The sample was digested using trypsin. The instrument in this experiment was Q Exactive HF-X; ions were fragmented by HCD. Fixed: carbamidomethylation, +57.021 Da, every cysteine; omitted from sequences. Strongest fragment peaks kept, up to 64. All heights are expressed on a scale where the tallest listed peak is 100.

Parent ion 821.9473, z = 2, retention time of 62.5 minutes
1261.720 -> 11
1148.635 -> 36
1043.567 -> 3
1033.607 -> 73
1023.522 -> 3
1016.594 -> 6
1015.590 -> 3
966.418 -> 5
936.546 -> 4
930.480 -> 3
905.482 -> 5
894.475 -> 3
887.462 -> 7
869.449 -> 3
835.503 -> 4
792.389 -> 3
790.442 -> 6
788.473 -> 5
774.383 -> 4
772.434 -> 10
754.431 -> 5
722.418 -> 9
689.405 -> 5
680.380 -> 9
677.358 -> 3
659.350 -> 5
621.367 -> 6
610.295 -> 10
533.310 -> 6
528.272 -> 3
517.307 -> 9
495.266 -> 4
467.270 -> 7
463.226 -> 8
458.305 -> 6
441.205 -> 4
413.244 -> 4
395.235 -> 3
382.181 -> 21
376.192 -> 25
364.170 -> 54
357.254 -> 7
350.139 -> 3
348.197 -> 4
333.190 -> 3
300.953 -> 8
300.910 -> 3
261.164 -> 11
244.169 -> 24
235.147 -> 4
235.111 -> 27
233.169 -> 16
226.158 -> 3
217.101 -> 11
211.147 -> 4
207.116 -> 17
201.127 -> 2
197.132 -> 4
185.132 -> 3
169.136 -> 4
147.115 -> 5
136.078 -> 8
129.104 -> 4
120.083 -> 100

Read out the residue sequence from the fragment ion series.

Precursor at m/z 821.9473 and 2+, hence neutral mass 1641.880 Da.

y ions: C-terminus first, starting mass water plus a proton (19.018):
y1 147.115: +128.097 = K
y2 244.169: +97.054 = P
y3 357.254: +113.085 = L/I
y4 458.305: +101.051 = T
y5 621.367: +163.062 = Y
y6 722.418: +101.051 = T
y7 835.503: +113.085 = L/I
y8 936.546: +101.043 = T
y9 1033.607: +97.061 = P
y10 1148.635: +115.028 = D
y11 1261.720: +113.085 = L/I
From the final y ion to the whole peptide (MH+): 381.17 = unidentified residues

b ions read from the N-terminal end; the starting point is a proton (1.007):
b2 235.111: +234.104 = maybe A + Y, or F + S, or H + P; order not shown
b3 382.181: +147.070 = F
b4 495.266: +113.085 = L/I
b5 610.295: +115.029 = D

Reading, N- to C-terminus: [234.104 Da]FLDPTLTYTLPK (unresolved stretches are given as masses). Read L as L or I.

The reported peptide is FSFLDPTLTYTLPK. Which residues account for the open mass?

FS weighs 234.100, for the gap of 234.104.
Its calculated mass is 1641.865 Da, and the precursor gives 1641.880.

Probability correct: 0.90
Assignments: 120.08 [Imm-F], 129.10 [y1-H2O], 136.08 [Imm-Y], 147.12 [y1], 207.12 [a2], 211.15 [internal-LP], 217.10 [b2-H2O], 226.16 [y2-H2O], 233.17 [internal-FL-CO], 235.11 [b2], 244.17 [y2], 261.16 [internal-FL], 348.20 [internal-SFL], 357.25 [y3], 364.17 [b3-H2O], 376.19 [internal-FLD], 382.18 [b3], 413.24 [internal-PTLT], 458.31 [y4], 463.23 [internal-SFLD], 467.27 [a4], 495.27 [b4], 517.31 [y9++], 610.30 [b5], 621.37 [y5], 677.36 [internal-PTLTYT], 722.42 [y6], 835.50 [y7], 936.55 [y8], 1015.59 [y9-H2O], 1033.61 [y9], 1148.64 [y10], 1261.72 [y11]